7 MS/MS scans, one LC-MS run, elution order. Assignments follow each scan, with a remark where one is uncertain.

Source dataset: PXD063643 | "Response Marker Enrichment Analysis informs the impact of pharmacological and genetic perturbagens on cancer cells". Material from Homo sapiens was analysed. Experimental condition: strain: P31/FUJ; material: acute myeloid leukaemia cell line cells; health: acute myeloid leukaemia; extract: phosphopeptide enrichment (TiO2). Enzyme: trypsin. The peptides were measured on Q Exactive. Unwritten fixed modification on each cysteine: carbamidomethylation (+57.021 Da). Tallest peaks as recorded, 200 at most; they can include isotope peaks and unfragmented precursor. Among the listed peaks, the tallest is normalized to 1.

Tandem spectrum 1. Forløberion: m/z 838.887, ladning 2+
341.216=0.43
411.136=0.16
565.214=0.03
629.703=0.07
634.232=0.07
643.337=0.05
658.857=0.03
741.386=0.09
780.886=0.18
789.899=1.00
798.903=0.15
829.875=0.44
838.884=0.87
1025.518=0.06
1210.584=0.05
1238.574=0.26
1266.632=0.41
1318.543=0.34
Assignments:
341.216,y3
643.337,y7
1025.518,y11
1266.632,y14
411.136,b3
565.214,b5
634.232,b6-H2O
1238.574,b14-H3PO4
1318.543,b14-H2O
789.899,p-H3PO4²⁺
829.875,p-H2O²⁺
838.884,p²⁺
Suggested sequence: SRS(ph)PGSPVGEGTGSPPK [moderate]; or S(ph)RSPGSPVGEGTGSPPK [very weak]
Same sequence; the site is what is uncertain.
Source protein: Alpha-adducin (ADD1, P35611)
Position in protein: 353-369

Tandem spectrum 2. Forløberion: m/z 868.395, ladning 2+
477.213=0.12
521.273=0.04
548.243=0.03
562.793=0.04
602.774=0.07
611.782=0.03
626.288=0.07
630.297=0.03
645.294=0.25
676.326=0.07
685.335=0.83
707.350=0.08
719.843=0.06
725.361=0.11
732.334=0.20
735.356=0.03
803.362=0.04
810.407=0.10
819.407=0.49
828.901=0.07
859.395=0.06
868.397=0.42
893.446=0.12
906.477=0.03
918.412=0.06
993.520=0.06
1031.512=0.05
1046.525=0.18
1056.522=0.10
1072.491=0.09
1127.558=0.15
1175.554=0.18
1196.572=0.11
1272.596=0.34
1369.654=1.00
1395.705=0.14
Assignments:
477.213,y4
548.243,y5
645.294,y6
732.334,y7
918.412,y8
1031.512,y9
1175.554,y11
1272.596,y12
1369.654,y13
685.335,y13²⁺
630.297,b12²⁺
676.326,y13-H2O²⁺
719.843,y14-H3PO4²⁺
906.477,b9-H3PO4
993.520,b10-H3PO4
1395.705,b14-H3PO4
819.407,p-H3PO4²⁺
859.395,p-H2O²⁺
868.397,p²⁺
Suggested sequence: KAS(ph)PPSGLWSPAYASH [very strong]
Modifications: phosphorylation on S3
Calculated mass: 1734.7767 Da
Cleavages seen: 9 of 15
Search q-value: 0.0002
Source protein: Nuclear pore membrane glycoprotein 210 (NUP210, Q8TEM1)
Position in protein: 1872-1887
Order not shown by the fragments: K1-S3, S6-G7, Y13-H16

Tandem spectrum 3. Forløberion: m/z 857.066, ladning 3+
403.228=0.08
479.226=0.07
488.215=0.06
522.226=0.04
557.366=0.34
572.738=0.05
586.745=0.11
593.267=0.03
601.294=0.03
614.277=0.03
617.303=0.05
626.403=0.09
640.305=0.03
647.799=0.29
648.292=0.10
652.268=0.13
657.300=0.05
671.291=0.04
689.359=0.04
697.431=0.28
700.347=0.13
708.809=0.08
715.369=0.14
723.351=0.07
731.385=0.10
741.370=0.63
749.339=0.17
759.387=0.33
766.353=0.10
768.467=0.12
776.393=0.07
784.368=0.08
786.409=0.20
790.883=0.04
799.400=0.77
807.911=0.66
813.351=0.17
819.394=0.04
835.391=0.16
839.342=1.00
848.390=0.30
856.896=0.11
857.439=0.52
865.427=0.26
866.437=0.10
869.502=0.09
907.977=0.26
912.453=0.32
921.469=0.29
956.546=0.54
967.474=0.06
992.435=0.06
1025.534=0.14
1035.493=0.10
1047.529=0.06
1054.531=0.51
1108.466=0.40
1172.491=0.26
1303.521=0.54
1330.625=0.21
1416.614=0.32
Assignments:
557.366,y5
967.474,y9
1054.531,y10
1172.491,b12
586.745,b12²⁺
1303.521,b13
652.268,b13²⁺
1416.614,b14
708.809,b14²⁺
697.431,y7-H3PO4
768.467,y8-H3PO4
869.502,y9-H3PO4
956.546,y10-H3PO4
749.339,b15-H2O²⁺
Suggested sequence: SSSSSSQPEHSAMLVSTAAS(ph)PSLIK [strong]
Modifications: phosphorylation on S20
Calculated mass: 2568.1779 Da
Cleavages seen: 6 of 24
Source protein: Lamina-associated polypeptide 2, isoform alpha (TMPO, P42166)
Position in protein: 291-315
Order not shown by the fragments: S1-A12, T17-S20, P21-K25

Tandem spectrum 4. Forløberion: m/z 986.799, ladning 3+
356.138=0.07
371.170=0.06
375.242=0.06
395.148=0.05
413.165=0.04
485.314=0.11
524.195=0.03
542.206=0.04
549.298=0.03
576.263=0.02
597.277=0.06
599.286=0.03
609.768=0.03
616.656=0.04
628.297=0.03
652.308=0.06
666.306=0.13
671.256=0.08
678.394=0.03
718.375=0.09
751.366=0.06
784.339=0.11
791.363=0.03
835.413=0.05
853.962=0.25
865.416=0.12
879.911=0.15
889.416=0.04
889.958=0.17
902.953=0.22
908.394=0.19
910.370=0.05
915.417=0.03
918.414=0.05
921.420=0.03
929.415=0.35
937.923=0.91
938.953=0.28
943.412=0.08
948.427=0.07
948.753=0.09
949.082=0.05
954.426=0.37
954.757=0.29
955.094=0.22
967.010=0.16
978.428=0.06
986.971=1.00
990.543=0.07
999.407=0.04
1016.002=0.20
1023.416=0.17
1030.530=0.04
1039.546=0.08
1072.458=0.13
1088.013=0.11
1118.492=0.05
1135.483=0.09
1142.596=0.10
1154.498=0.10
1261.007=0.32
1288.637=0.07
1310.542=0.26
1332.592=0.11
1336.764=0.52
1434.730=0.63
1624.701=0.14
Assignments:
485.314,y4
652.308,y5
1434.730,y13
902.953,y17²⁺
1016.002,y19²⁺
1088.013,y21²⁺
413.165,b4
542.206,b5
671.256,b6
784.339,b7
1154.498,b11
1336.764,y13-H3PO4
853.962,y17-H3PO4²⁺
967.010,y19-H3PO4²⁺
395.148,b4-H2O
524.195,b5-H2O
910.370,b9-H2O
Suggested sequence: GPEEEEIGSPEPMAAPASASQKLS(ph)PLQK [strong]
Modifications: phosphorylation on S24
Calculated mass: 2957.3729 Da
Cleavages seen: 9 of 27
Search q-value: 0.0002
Source protein: Kinesin-like protein KIF22 (KIF22, Q14807)
Position in protein: 404-431
Order not shown by the fragments: G1-E4, G8-S9, P10-E11, P12-A15, P16-L23, P25-K28

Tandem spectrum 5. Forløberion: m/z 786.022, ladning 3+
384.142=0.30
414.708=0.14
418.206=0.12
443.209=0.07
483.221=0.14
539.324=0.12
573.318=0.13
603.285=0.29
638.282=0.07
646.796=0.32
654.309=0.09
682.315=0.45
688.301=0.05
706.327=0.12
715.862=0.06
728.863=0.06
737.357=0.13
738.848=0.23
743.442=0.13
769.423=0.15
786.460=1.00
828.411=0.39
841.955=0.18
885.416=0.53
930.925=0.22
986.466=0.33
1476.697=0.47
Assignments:
418.206,y4
603.285,y6
828.411,y8
414.708,y8²⁺
885.416,y9
443.209,y9²⁺
986.466,y10
Suggested sequence: MVLAVSDGELS(ph)STTGPQGQGEGR [very weak]; or MVLAVSDGELSS(ph)TTGPQGQGEGR [very weak]; or MVLAVS(ph)DGELSSTTGPQGQGEGR [very weak]; or MVLAVSDGELSST(ph)TGPQGQGEGR [very weak]
Same sequence; the site is what is uncertain.

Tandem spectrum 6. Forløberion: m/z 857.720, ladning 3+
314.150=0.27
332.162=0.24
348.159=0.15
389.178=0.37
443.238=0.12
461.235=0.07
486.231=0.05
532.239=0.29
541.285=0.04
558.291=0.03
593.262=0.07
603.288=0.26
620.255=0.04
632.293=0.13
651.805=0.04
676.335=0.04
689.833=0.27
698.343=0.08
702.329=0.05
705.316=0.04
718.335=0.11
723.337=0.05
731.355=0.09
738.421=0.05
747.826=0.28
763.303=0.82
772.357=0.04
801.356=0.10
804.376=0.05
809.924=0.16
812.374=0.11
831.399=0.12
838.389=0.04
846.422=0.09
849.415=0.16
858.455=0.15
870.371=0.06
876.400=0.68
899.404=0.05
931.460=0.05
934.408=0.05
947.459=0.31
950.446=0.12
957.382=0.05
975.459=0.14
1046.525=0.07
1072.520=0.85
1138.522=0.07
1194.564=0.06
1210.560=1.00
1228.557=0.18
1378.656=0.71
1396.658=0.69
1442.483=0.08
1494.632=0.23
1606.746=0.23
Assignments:
532.239,y5
603.288,y6
763.303,y7
876.400,y8
975.459,y9
1072.520,y10
620.255,y11²⁺
1494.632,y14
747.826,y14²⁺
348.159,b3
461.235,b4
558.291,b5
849.415,b7
1396.658,y14-H3PO4
443.238,b4-H2O
831.399,b7-H2O
1228.557,b11-NH3
389.178,int PYQ
486.231,int PYQP
Suggested sequence: VM(ox)TIPYQPMPASS(ph)PVICAGGQDR [strong]
Modifications: oxidation on M2 and phosphorylation on S13
Calculated mass: 2570.1369 Da
Cleavages seen: 12 of 22
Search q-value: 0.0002
Source protein: Poly(rC)-binding protein 1 (PCBP1, Q15365)
Position in protein: 178-200
Order not shown by the fragments: V1-T3, Y6-Q7, P8-M9, P10-S12, G19-R23

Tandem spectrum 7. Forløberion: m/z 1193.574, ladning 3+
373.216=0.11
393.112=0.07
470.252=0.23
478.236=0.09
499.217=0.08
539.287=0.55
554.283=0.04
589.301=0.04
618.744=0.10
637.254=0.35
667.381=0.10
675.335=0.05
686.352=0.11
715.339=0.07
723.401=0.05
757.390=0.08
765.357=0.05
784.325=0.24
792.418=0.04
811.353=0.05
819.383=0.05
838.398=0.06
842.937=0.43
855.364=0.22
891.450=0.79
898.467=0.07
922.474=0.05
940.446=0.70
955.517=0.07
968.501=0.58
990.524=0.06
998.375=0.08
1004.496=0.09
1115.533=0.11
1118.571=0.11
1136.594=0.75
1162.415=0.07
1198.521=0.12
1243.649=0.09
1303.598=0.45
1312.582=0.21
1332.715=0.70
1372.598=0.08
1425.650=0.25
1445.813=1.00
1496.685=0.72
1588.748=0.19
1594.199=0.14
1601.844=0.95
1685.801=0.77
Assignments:
637.254,y5
784.325,y6
855.364,y7
1115.533,y9
1303.598,y11
1588.748,y14
1685.801,y15
940.446,y17²⁺
968.501,b9
1136.594,b11
1332.715,b13
1445.813,b14
723.401,b14²⁺
539.287,y5-H3PO4
686.352,y6-H3PO4
757.390,y7-H3PO4
842.937,y16-H3PO4²⁺
891.450,y17-H3PO4²⁺
1118.571,b11-H2O
1601.844,b16-H3PO4
898.467,b18-H3PO4²⁺
499.217,int PNTGE
Suggested sequence: KILDPNTGEPAPVLSS(ph)PPPADVSTFLAFPS(ph)PEK [moderate]; or KILDPNTGEPAPVLS(ph)SPPPADVSTFLAFPS(ph)PEK [very weak]
Same sequence; the site is what is uncertain.
Source protein: Ran GTPase-activating protein 1 (RANGAP1, P46060)
Position in protein: 413-445